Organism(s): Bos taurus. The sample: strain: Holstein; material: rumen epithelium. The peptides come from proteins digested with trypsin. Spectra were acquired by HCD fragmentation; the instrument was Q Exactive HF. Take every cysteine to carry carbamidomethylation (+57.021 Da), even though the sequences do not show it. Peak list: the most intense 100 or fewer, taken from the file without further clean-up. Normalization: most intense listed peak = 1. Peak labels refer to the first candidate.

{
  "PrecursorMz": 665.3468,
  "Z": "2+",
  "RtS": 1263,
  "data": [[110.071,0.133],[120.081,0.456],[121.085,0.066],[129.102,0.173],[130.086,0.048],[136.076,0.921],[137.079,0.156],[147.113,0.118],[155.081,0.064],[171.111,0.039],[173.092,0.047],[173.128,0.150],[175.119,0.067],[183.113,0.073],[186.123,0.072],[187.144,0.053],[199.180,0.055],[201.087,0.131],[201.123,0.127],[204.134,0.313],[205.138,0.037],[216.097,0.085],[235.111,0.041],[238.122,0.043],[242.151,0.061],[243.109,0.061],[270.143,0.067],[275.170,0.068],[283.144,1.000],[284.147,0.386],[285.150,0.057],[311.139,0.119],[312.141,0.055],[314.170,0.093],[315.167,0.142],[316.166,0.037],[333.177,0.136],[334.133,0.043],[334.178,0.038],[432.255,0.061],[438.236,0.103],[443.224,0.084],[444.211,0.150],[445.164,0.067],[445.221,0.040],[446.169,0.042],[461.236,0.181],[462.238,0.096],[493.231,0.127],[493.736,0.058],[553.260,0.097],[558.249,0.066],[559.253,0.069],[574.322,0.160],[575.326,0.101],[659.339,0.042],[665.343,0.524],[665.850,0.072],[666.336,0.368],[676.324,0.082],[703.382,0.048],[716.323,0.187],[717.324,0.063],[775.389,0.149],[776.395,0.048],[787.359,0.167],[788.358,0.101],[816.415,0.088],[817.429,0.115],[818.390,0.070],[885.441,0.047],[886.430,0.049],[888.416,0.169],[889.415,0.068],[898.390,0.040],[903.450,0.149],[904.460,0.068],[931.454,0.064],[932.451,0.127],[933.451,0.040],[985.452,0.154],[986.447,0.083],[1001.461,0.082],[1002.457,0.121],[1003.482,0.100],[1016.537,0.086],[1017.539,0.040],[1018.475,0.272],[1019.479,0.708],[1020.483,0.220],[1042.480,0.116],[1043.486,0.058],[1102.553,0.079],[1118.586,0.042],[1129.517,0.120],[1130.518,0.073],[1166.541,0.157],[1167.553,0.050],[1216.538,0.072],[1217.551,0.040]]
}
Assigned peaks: 147.11 (y1); 432.26 (y3); 676.32 (y5); 775.39 (y6); 903.45 (y7); 1016.54 (y8); 201.09 (b2); 314.17 (b3); 129.10 (y1-H2O); 130.09 (y1-NH3); 885.44 (y7-H2O); 886.43 (y7-NH3); 443.22 (y7-H2O++); 173.09 (a2); 776.40 (y6 13C); 904.46 (y7 13C); 1017.54 (y8 13C)
Peptide candidates: {"EALLQVEDERK": "90%"}
Precursor mass error: -10.9 ppm
Matched intensity: 11%
Backbone bonds with an ion: 7 of 10
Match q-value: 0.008
Stretches of unproven order: E1-A2, E7-D8, E9-R10